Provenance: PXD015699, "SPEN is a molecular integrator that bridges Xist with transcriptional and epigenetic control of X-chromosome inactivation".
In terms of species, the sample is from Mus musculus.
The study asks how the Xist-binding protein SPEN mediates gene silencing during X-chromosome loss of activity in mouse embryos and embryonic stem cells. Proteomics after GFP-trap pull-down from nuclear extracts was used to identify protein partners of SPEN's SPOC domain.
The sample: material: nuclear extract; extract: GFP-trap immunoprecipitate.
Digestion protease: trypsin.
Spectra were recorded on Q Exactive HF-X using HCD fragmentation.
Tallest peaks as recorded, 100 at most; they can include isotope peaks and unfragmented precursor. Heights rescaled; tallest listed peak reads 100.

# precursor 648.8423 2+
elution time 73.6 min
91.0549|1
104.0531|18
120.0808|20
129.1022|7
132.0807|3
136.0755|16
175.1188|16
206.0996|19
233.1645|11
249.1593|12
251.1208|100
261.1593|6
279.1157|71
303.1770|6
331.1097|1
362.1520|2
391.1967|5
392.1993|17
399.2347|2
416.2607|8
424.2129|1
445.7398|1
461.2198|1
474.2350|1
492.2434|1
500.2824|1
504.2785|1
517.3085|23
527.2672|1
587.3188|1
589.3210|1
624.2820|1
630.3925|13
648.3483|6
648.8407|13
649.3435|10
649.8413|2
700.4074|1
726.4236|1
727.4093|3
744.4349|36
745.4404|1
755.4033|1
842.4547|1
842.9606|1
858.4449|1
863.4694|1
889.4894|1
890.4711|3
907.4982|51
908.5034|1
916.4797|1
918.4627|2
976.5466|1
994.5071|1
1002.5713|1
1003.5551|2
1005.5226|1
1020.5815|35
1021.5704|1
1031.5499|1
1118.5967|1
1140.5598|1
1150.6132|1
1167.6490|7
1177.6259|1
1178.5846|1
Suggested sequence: not identified
Precursor neutral mass: 1295.670 Da